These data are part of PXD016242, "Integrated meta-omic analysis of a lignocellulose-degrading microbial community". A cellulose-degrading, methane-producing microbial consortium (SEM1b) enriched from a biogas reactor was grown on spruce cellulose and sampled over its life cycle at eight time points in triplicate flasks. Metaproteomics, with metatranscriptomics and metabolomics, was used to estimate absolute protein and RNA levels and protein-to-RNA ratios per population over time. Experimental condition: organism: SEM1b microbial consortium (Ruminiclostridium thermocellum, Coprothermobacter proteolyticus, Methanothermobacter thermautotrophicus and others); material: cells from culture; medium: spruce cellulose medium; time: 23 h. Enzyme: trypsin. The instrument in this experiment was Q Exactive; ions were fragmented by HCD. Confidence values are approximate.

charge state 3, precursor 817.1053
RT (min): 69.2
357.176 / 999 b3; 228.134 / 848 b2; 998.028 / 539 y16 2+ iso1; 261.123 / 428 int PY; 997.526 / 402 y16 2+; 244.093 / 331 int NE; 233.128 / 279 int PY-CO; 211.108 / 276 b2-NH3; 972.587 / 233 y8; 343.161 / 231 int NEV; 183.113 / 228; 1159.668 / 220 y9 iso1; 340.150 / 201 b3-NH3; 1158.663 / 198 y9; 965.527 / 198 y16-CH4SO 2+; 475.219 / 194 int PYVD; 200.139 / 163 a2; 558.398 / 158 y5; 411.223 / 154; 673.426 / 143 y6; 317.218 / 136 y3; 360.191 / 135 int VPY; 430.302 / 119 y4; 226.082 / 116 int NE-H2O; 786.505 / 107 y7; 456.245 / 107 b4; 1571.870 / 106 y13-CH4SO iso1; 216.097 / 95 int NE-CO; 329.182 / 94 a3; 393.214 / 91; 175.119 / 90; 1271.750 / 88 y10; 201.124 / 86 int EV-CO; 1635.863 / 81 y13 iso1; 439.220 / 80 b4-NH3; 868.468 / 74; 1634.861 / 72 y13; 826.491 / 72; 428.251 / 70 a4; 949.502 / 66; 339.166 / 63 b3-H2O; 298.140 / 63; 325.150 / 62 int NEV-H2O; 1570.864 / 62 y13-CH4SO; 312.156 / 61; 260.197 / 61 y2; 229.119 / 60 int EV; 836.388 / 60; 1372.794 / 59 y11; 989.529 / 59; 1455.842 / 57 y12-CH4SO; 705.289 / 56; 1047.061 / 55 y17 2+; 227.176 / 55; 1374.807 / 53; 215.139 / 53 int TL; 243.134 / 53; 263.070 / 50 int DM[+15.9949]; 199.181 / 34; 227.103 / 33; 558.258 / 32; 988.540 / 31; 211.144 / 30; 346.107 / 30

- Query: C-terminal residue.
  Lysine (K).

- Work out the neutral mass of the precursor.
  Taking the proton mass 1.00728 off the m/z and then multiplying by 3 gives 2448.294 Da.

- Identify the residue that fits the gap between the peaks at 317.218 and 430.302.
  The gap is 113.084, which matches leucine or isoleucine (L/I), residue mass 113.084.

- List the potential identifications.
  LNEVPYVDM[+15.9949]TLWWLDKLGIK (confident)

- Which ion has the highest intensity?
  m/z 357.176, ion b3, the first 3 residues (LNE), charge 1+.

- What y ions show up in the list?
  y2, y3, y4, y5, y6, y7, y8, y9, y10, y11, y13, y16 and y17.

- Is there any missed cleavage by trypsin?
  The peptide has 1, after K16.